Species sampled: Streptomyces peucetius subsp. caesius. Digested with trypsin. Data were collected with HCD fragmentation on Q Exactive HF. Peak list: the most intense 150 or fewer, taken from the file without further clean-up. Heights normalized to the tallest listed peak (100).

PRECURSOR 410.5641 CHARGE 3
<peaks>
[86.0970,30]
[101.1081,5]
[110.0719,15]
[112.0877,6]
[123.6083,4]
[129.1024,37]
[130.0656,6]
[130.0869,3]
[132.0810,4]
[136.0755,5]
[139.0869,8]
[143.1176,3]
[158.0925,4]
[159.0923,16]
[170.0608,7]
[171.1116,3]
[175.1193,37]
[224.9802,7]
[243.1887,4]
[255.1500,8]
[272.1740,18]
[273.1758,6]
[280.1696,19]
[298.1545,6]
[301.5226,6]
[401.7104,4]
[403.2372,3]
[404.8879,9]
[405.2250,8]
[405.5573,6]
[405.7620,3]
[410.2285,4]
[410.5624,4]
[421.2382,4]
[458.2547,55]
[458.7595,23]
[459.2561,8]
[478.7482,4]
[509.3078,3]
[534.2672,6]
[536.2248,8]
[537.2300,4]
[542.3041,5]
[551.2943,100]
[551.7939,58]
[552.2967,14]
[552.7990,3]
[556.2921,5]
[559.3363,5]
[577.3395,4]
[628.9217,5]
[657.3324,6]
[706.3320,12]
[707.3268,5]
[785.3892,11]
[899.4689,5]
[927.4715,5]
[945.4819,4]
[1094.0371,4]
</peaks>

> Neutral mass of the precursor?
Evaluating 3 × (m/z − 1.00728) gives 1228.670 Da.

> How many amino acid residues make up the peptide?
Number of residues: 9.

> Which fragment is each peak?
175.1193 = y1 +R, 403.2372 = y3 +VE, 559.3363 = y4 +R, 280.1696 = y4^2, 401.7104 = y6^2 +QD, 458.2547 = y7^2 +L, 551.2943 = y8^2 +W, 158.0925 = b2^2 +KW, 542.3041 = y4-NH3, 657.3324 = y5-NH3, 785.3892 = y6-NH3, 298.1545 = b2-NH3, 101.1081 = a1, 404.8879 = p-NH3^3, 410.5624 = p^3, 86.0970 = imm(L/I), 112.0877 = imm(R-NH3), 159.0923 = imm(W), 405.2250 = p-NH3^3+i, 405.5573 = p-NH3^3+2i, 458.7595 = y7^2+i, 551.7939 = y8^2+i, 552.2967 = y8^2+2i, 552.7990 = y8^2+3i

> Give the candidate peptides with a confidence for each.
KWLQDRVER, probability 0.99